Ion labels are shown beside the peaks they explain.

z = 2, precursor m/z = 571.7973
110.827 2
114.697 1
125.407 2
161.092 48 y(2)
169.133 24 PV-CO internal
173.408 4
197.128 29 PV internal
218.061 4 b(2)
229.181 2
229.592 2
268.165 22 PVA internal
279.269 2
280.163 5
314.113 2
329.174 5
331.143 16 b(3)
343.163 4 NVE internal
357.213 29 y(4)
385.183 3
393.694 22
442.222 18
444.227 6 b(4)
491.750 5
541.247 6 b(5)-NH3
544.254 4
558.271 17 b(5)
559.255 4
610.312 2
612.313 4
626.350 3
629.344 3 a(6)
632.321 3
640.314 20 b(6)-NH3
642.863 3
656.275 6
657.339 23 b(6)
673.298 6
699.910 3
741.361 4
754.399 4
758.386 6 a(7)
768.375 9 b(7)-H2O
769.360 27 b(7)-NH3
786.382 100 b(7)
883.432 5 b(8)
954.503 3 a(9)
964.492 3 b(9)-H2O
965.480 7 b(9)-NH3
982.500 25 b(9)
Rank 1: C(cam)GILNVEPVAA
Estimated confidence: 99%
Alternative assignments: none
Modifications: carbamidomethylation on C1; Error: -0.1 ppm; Protein match: DUF4232 domain-containing protein (FEAC_03240, A0A0D8FYV9); Location: 199-209; Specificity: one end was not made by the enzyme

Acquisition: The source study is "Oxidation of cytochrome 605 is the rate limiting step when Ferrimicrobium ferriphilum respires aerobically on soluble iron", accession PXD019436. Organism of origin: Ferrimicrobium acidiphilum DSM 19497. The sample: strain: DSM 19497; material: cells. Digestion: trypsin. Tandem mass spectra were obtained on Orbitrap Fusion by means of HCD fragmentation.